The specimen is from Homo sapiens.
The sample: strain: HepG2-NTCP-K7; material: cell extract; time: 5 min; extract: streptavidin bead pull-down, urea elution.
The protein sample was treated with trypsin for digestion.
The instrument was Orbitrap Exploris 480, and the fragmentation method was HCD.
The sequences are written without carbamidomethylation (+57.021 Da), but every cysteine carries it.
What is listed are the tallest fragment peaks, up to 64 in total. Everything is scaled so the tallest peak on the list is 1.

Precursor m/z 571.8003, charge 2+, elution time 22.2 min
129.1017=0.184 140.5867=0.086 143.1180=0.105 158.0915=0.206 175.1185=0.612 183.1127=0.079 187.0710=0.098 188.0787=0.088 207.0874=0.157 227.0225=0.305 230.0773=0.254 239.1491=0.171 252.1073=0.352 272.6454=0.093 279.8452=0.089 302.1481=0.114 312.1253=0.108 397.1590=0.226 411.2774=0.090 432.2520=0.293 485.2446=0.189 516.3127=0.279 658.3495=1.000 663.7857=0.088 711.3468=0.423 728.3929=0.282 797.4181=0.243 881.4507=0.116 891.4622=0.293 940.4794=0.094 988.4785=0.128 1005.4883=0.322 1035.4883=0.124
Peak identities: 158.0915 -> y1-NH3, 175.1185 -> y1, 230.0773 -> b2, 302.1481 -> y3-NH3, 432.2520 -> y4, 485.2446 -> b4, 658.3495 -> y6, 711.3468 -> b6, 797.4181 -> y7-NH3, 881.4507 -> b8
Match: [+43.0058]-GEVRPELGSR
How sure: 85%
Modified residues: carbamylation on the N-terminus; Mass error: +1.8 ppm; Intensity explained: 47%; Residues whose order the peaks leave open: G1-E2, V3-R4, P5-E6, L7-G8